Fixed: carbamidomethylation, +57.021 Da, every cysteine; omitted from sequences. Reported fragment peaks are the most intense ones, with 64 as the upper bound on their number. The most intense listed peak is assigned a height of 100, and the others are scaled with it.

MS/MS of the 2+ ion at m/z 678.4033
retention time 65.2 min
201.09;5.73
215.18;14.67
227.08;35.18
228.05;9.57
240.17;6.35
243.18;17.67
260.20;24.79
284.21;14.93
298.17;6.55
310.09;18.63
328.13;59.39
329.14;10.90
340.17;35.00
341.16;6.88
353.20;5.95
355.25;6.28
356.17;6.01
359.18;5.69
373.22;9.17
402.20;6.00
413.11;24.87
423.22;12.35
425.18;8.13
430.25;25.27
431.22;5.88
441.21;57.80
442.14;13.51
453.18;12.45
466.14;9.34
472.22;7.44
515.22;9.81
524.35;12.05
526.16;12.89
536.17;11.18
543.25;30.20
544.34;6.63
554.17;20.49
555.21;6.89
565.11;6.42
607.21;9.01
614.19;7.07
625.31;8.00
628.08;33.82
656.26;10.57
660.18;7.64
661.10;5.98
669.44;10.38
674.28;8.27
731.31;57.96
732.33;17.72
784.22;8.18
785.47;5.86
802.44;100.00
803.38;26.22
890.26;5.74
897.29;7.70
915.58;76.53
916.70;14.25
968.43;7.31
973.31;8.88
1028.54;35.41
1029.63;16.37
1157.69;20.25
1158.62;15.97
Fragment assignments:
ion	m/z
y8	802.44
y9	915.58
b3	328.13
y7	731.31
b4	441.21
y10	1028.54
y12++	628.08
y5	543.25
y8 M+1	803.38
y4	430.25
a4	413.11
y2	260.20
b5	554.17
y11	1157.69
b3-H2O	310.09
y7 M+1	732.33
y2-NH3	243.18
y10 M+1	1029.63
y11 M+1	1158.62
y9 M+1	916.70
b4 M+1	442.14
b4-H2O	423.22
precursor-H2O++	669.44
y3	373.22
b6-H2O	607.21
y6	674.28
b6	625.31
b5 M+1	555.21
y5 M+1	544.34
y3-H2O	355.25
y4 M+1	431.22
ID: TPELIAGMLGILK, probability 0.99
Formula: C62H110N14O17S
Monoisotopic mass: 1354.7894 Da
Precursor error: +1.9 ppm
Bonds covered: 11 of 12
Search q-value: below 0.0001
Species: Bacillus subtilis
Observed mass: 1354.792 Da
Order not shown by the fragments: L12-K13

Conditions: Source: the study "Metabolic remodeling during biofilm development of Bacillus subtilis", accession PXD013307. The biological material was derived from Bacillus subtilis subsp. subtilis NCIB 3610 = ATCC 6051 = DSM 10. Recorded for this sample: strain: NCIB 3610; material: pellicle biofilm cells; time: 28 h. Proteins were digested with trypsin. For these spectra the fragmentation method was HCD. Fragments were measured at unit resolution, so match them within 0.5 m/z.